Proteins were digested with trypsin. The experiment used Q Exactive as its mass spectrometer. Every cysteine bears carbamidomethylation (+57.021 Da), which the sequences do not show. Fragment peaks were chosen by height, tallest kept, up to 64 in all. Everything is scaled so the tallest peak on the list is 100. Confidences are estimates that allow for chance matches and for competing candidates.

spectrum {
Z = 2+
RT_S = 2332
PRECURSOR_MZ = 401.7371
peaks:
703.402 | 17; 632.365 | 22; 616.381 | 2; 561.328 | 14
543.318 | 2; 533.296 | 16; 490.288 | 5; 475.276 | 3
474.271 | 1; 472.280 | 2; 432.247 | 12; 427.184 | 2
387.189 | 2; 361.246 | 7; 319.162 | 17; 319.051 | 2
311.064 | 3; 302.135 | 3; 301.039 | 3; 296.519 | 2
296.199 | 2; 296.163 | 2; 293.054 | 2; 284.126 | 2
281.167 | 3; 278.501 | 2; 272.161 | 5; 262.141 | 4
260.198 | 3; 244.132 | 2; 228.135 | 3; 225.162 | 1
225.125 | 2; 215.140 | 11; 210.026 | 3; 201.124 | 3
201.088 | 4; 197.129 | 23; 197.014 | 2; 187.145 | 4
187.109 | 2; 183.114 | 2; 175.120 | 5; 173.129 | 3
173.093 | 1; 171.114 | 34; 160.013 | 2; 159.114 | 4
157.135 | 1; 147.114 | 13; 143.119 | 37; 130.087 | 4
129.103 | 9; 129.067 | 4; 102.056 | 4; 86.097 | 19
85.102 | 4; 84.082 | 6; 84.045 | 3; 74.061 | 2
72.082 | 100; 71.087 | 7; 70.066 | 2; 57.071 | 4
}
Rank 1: VAVTIGDK, 0.99
Precursor mass error: +0.0 ppm; Precursor neutral mass: 801.460 Da
Marked peaks: 72.082 = imm(V) | 74.061 = imm(T) | 84.082 = imm(K-NH3) | 86.097 = imm(L/I) | 129.103 = y1-H2O | 130.087 = y1-NH3 | 143.119 = a2 | 147.114 = y1 | 171.114 = b2 | 173.129 = int VT-CO | 183.114 = int VT-H2O | 187.145 = int TI-CO | 197.129 = int TI-H2O | 201.124 = int VT | 215.140 = int TI | 244.132 = y2-H2O | 262.141 = y2 | 272.161 = int AVT | 302.135 = y3-NH3 | 319.162 = y3 | 387.189 = int TIGD | 432.247 = y4 | 533.296 = y5 | 632.365 = y6 | 703.402 = y7